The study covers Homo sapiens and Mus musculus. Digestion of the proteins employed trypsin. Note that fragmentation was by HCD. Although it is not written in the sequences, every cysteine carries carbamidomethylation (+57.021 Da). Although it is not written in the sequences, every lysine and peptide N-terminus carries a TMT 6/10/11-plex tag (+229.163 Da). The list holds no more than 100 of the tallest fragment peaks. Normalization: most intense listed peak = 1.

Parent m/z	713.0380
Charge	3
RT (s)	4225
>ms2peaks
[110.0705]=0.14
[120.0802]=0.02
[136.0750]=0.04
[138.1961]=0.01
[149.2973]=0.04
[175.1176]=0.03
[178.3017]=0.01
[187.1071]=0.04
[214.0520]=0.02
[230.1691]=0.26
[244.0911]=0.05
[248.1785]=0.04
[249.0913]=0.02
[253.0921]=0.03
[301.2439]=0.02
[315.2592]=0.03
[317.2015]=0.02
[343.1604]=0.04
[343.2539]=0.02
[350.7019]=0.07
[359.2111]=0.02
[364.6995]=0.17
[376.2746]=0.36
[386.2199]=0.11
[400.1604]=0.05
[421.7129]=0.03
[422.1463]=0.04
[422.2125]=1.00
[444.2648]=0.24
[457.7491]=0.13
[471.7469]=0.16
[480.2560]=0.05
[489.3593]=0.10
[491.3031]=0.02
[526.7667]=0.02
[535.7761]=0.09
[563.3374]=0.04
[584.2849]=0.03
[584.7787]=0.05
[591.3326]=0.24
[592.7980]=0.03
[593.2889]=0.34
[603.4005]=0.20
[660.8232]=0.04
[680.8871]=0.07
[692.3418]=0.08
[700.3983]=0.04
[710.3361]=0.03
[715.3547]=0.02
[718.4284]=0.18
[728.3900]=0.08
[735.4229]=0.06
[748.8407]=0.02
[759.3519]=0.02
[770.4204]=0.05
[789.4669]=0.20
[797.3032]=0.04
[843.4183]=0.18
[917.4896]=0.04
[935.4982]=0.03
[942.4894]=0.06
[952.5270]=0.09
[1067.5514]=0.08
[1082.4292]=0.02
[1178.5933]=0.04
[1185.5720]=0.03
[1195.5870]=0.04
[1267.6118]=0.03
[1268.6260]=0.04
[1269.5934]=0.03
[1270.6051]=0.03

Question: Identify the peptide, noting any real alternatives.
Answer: VDFHDVQDYADNIK
Estimated confidence: firm, 99%

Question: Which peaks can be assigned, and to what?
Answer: {"b5(2+)": 422.2125, "y1": 376.2746, "b8(2+)": 593.2889, "intact tag": 230.1691, "b2": 444.2648, "b3": 591.3326, "y5": 789.4669, "y3": 603.4005, "y4": 718.4284, "b5": 843.4183, "b4(2+)": 364.6995, "b6(2+)": 471.7469, "imm H": 110.0705, "y2": 489.3593, "y6": 952.5270, "b7(2+)": 535.7761, "b4": 728.3900, "y7": 1067.5514, "b6": 942.4894, "int. QD": 244.0911, "int. DFH": 400.1604, "b8-NH3(2+)": 584.7787, "y8-NH3": 1178.5933, "int. DVQ": 343.1604, "a4": 700.3983, "imm Y": 136.0750, "a3": 563.3374, "b8-H2O(2+)": 584.2849, "b8": 1185.5720, "b10(2+)": 710.3361, "y6-NH3": 935.4982, "int. HD": 253.0921, "b7-H2O(2+)": 526.7667, "imm F": 120.0802, "a1": 301.2439}